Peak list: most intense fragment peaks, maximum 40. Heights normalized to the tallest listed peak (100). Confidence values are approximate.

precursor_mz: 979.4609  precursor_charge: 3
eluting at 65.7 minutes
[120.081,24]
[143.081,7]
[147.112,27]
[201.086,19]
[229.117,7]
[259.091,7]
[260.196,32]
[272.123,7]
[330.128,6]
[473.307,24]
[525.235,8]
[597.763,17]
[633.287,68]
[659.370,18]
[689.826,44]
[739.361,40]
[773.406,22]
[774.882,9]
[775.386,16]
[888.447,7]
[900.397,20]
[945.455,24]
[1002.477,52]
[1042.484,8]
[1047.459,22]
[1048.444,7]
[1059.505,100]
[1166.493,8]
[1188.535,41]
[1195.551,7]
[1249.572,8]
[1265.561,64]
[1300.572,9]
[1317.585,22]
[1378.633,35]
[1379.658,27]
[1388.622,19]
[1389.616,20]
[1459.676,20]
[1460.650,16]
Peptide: VEGENLEEFFALVAAEEGGGDNGENVLK
Certainty: 0.99
Molecular formula: C127H194N32O48; Error: -3.9 ppm; Matched intensity: 71%; Bonds covered: 18 of 27; Precursor neutral mass: 2935.361 Da; Residues the ladder does not order: V1-E2, G3-E8, F10-A11, G23-E24, N25-V26
Assigned peaks: [(147.112, "y(1)"), (260.196, "y(2)"), (473.307, "y(4)"), (659.370, "y(6)"), (773.406, "y(7)"), (888.447, "y(8)"), (945.455, "y(9)"), (1002.477, "y(10)"), (1059.505, "y(11)"), (1188.535, "y(12)"), (1317.585, "y(13)"), (1388.622, "y(14)"), (1459.676, "y(15)"), (229.117, "b(2)"), (900.397, "b(8)"), (1047.459, "b(9)"), (1265.561, "b(11)"), (1378.633, "b(12)"), (1042.484, "y(11)-NH3"), (1300.572, "y(13)-NH3"), (143.081, "internal-AA"), (201.086, "internal-AE"), (259.091, "internal-EE"), (272.123, "internal-AAE"), (330.128, "internal-AEE"), (120.081, "imm(F)"), (1389.616, "y(14) isotope")]

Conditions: The sample is from Homo sapiens. The digestion used trypsin. Tandem mass spectra were obtained by HCD.